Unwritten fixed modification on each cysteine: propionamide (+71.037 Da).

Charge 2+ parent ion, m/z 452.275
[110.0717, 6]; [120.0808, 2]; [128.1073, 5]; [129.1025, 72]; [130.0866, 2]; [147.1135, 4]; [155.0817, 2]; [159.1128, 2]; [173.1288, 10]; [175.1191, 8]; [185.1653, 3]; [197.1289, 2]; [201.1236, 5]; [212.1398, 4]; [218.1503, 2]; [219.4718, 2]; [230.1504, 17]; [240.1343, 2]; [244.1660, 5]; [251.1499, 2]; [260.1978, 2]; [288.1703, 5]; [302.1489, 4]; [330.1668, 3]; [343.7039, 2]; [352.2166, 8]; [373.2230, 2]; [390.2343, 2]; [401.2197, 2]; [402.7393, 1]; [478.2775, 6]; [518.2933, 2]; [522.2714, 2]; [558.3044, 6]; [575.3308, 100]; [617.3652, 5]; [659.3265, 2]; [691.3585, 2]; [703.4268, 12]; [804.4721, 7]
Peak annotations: 175.1191 (y1), 478.2775 (y4), 575.3308 (y5), 288.1703 (y5^2+), 703.4268 (y6), 352.2166 (y6^2+), 804.4721 (y7), 402.7393 (y7^2+), 201.1236 (b2), 558.3044 (y5-17), 343.7039 (y6-17^2+), 173.1288 (a2), 155.0817 (int. PG), 212.1398 (int. TK-18), 230.1504 (int. TK), 302.1489 (int. PGF), 401.2197 (int. PGFV), 120.0808 (Imm-F)
Putative peptide: VTKPGFVR - 99%
Elemental formula: C42H70N12O10
Intensity explained: 61%
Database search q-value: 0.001
Measured neutral mass: 902.535 Da
Order not shown by the fragments: G5-V7

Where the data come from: Peptides were produced with trypsin as the protease. Spectra were acquired on Q Exactive.